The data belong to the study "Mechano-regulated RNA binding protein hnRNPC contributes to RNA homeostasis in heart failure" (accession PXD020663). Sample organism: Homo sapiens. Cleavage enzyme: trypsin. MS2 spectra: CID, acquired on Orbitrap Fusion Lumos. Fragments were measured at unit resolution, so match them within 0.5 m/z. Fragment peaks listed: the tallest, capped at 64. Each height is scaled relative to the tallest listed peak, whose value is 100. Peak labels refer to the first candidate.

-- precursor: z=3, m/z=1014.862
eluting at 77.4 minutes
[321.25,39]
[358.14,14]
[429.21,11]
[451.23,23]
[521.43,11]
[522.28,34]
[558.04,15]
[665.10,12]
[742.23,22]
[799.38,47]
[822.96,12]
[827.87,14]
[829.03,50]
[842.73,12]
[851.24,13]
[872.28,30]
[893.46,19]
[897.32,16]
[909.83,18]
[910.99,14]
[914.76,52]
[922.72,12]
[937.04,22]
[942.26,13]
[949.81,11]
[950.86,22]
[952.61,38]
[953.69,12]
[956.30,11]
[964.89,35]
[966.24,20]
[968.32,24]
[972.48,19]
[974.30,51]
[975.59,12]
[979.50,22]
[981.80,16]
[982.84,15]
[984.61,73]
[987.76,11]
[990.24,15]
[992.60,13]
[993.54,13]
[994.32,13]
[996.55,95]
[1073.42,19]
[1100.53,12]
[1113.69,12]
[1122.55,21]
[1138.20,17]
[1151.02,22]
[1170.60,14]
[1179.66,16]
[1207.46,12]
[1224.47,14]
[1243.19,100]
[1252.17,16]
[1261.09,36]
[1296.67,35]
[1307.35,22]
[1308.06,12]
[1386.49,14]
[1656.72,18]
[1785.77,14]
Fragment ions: y1 451.23 | y2 522.28 | y4 742.23 | y5 799.38 | y7 984.61 | y9 1170.60 | y11 1386.49 | y20^3 827.87 | b7 972.48 | b12 1656.72 | b12^2 829.03 | b13 1785.77 | b13^2 893.46 | b14^2 937.04 | b18^2 1122.55 | b19^2 1151.02 | b20^2 1179.66 | b21^2 1261.09 | b22^2 1296.67 | b21-H2O^2 1252.17 | b18-H2O^2 or y8 1113.69
Best hit: (+304.21)-SLGAEPLEVDLK(+100.02)ESGEGQGGYAK(+304.21)
Confidence in the match: highly likely
PTMs: a TMTpro tag on the N-terminus, succinylation on K12 and a TMTpro tag on K23 | Elemental formula: C120[13C]14H214N28[15N]4O47 | Theoretical neutral mass: 3041.5690 Da | Explained intensity: 36% | Bonds covered: 11 of 22 | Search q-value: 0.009 | Neutral mass: 3041.564 Da | Order taken from the database: S1-G3, A4-L7, E8-K12, G15-E16, G17-Q18